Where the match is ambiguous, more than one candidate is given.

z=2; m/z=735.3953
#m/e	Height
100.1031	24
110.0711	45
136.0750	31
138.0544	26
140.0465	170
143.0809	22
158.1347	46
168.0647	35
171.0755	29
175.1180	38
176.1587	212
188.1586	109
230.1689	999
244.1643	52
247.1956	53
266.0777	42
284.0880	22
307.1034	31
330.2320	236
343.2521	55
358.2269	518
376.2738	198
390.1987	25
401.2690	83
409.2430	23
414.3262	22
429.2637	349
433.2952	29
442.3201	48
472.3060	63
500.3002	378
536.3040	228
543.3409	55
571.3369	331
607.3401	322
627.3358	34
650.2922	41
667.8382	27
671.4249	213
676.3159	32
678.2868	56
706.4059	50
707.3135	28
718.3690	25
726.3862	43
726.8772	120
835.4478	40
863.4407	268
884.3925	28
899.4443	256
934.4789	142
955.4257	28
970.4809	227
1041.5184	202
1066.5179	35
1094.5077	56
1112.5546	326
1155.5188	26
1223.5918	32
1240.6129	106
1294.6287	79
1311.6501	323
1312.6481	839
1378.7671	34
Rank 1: [TMT6plex]-QAAAYEAC[Carbamidomethyl]K[TMT6plex] [firm]
Mods: a TMT 6/10/11-plex tag on the N-terminus, carbamidomethylation on C8 and a TMT 6/10/11-plex tag on K9; Molecular formula: C58[13C]8H106N14[15N]2O19S; Precursor error: +0.7 ppm; Cleavages seen: 7 of 8; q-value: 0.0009; Observed mass: 1468.776 Da
Annotation:
y1: 376.27
y2: 536.30
y3: 607.34
y5: 899.44
y6: 970.48
y7: 1041.52
y8: 1112.55
b1: 358.23
b2: 429.26
b3: 500.30
b4: 571.34
b6: 863.44
b7: 934.48
b8: 1094.51
y4-H2O: 718.37
a1: 330.23
a2: 401.27
a3: 472.31
a4: 543.34
a6: 835.45
a8: 1066.52
prec-H2O(2+): 726.39
prec-NH3(2+): 726.88
int. AA: 143.08
immonium Y: 136.08
cleaved tag: 230.17

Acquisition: The sample material stems from Nematostella vectensis. Conditions of this sample: material: decellularized mesoglea (extracellular matrix). The protease here was trypsin. The mass spectrometer used for acquisition was Q Exactive.